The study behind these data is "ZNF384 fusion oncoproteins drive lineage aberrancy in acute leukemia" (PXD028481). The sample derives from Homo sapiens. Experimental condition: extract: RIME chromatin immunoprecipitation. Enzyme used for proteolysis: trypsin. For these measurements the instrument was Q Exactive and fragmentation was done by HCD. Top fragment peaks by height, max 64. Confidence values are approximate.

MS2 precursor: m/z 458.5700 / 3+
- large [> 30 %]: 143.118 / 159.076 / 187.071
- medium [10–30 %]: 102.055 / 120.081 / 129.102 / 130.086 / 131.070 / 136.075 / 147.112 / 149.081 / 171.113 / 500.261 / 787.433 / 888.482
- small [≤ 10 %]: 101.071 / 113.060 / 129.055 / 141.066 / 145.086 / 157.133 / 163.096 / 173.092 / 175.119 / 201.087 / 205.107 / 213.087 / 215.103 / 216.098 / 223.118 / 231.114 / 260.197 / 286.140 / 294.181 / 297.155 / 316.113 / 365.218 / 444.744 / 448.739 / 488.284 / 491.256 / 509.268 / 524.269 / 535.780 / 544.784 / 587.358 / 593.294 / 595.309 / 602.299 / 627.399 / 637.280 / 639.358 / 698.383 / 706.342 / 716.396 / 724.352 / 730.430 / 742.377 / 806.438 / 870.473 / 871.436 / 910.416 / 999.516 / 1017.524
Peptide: QLLQSQATEAER
Confidence: 0.55
Lower-ranked matches: something unlisted (prob. 0.45)
Measured neutral mass: 1372.688 Da
Fragment ions: 102.055: immonium E; 870.473: b_8; 999.516: b_9; 175.119: y_1; 698.383: b_6; 101.071: a_1